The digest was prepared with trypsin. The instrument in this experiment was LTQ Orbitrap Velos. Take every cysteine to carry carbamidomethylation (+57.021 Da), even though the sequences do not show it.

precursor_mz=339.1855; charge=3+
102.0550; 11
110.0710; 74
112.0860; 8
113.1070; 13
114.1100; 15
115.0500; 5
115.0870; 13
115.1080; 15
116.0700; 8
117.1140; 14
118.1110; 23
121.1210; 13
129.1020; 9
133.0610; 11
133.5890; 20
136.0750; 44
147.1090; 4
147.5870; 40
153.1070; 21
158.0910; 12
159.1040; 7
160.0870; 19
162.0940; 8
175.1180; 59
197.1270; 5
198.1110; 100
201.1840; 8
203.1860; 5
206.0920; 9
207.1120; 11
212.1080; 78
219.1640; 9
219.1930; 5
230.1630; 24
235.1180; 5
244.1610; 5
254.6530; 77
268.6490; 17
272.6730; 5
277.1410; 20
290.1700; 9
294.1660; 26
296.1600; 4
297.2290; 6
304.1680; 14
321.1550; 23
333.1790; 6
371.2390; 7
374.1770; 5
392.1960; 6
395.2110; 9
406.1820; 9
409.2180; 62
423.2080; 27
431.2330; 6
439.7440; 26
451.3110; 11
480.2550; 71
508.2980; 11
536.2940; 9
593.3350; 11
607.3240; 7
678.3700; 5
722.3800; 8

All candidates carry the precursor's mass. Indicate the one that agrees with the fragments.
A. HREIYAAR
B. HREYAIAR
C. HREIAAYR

C; HREIAAYR. The b and y ions that match come to 11 for A, 8 for B and 15 for C.

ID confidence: 99%
Ions assigned:
y(1)+ +R	175.12
y(3)+ +AY	409.22
y(4)+ +A	480.26
y(5)+ +I	593.34
y(6)+ +E	722.38
y(7)++ +R	439.74
b(2)+ +HR	294.17
b(2)++	147.59
b(3)+ +E	423.21
b(3)++	212.11
b(4)+ +I	536.29
b(4)++	268.65
b(5)+ +A	607.32
b(5)++	304.17
b(6)+ +A	678.37
y(1)-NH3+	158.09
y(2)-NH3+	321.16
y(7)-NH3++	431.23
b(2)-NH3+	277.14
b(3)-NH3+	406.18
a(3)+	395.21
a(4)+	508.30
precursor-H2O+++	333.18
Imm-E	102.06
Imm-H	110.07
Imm-R-NH3	112.09
Imm-Y	136.08